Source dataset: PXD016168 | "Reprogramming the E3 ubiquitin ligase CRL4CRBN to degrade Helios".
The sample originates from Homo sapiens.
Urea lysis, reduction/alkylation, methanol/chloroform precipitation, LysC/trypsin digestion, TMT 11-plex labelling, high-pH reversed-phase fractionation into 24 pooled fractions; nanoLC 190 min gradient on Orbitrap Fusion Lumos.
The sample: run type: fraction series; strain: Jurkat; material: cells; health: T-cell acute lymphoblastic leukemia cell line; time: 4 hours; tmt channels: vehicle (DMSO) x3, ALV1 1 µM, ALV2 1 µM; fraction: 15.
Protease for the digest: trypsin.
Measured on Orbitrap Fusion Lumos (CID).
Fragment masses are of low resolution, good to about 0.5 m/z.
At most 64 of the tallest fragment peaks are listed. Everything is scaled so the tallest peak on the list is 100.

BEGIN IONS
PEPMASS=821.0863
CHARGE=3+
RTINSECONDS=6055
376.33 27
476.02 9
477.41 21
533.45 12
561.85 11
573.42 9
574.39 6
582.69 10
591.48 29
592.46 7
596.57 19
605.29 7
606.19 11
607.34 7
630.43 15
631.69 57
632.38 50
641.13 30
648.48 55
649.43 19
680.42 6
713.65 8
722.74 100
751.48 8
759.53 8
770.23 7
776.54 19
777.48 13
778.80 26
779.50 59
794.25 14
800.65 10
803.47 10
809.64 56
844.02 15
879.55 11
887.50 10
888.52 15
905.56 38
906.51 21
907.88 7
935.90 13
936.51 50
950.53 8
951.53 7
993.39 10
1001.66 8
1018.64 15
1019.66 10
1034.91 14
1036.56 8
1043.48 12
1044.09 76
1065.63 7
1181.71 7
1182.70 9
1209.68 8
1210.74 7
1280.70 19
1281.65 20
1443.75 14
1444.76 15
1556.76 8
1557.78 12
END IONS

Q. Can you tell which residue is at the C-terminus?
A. Lysine, K.

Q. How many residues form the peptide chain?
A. Number of residues: 19.

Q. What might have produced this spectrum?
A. [+229.1629]-M[+15.9949]GVFAQADGSAYIEQGNTK[+229.1629]
Confidence: 99%
Could also be: none close

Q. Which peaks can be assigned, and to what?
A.
ion	m/z
y(1)	376.33
b(7)++	476.02
y(2)	477.41
b(3)	533.45
b(9)++	561.85
y(3)-H2O	573.42
y(3)	591.48
y(3) 13C	592.46
b(10)-H2O++	596.57
b(10)++	605.29
y(4)-H2O	630.43
b(11)++	641.13
y(4)	648.48
y(4) 13C	649.43
b(4)	680.42
b(12)-H2O++	713.65
b(12)++	722.74
b(5)	751.48
y(5)-NH3	759.53
y(5)	776.54
b(6)	879.55
y(6)-H2O	887.50
y(6)-NH3	888.52
y(6)	905.56
y(6) 13C	906.51
b(16)++	935.90
b(7)	950.53
b(17)++	993.39
y(7)-NH3	1001.66
y(7)	1018.64
y(7) 13C	1019.66
b(18)++ or y(18)++	1043.48
b(8)	1065.63
y(8)	1181.71
b(10)	1209.68
b(10) 13C	1210.74
b(11)	1280.70
b(12)	1443.75
b(12) 13C	1444.76
b(13)	1556.76

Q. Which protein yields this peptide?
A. Exosome complex component RRP41 (EXOSC4, Q9NPD3), residues 29 to 47.

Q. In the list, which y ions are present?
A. y1, y2, y3, y4, y5, y6, y7 and y8.